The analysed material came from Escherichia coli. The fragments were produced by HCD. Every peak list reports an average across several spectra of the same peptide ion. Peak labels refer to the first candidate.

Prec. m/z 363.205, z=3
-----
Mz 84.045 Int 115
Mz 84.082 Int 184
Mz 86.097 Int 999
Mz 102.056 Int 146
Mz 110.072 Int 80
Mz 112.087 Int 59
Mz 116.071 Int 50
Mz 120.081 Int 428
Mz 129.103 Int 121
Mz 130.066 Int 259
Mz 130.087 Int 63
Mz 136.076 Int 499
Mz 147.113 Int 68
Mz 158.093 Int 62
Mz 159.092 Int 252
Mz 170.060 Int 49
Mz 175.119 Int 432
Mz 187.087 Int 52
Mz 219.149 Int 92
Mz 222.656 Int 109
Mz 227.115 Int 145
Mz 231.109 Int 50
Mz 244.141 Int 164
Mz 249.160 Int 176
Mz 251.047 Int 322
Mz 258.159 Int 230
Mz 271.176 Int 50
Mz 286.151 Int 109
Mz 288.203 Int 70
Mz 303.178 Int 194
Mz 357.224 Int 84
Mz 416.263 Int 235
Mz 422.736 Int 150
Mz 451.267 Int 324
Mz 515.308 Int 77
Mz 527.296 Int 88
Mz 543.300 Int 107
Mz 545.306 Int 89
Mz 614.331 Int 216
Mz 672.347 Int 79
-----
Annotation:
y1: 175.119
y2: 303.178
y3: 416.263
y4: 545.306
y6++: 422.736
b2: 244.141
b3: 357.224
b4: 543.300
b5: 672.347
y1-NH3: 158.093
y2-NH3: 286.151
y4-H2O: 527.296
b2-NH3: 227.115
a4: 515.308
imm(E-H2O): 84.045
imm(L/I): 86.097
imm(E): 102.056
imm(R-NH3): 112.087
imm(W): 159.092
Best hit: SRLWELQR
Confidence: 99%
Alternative assignments: nothing close
Modified residues: none | Molecular formula: C48H78N16O13 | Calculated monoisotopic mass: 1086.5934 Da | Intensity explained: 51% | Backbone bonds with an ion: 6 of 7 | From protein: Uncharacterized protein YhfG (yhfG, P0ADX5) | Residues the ladder does not order: S1-R2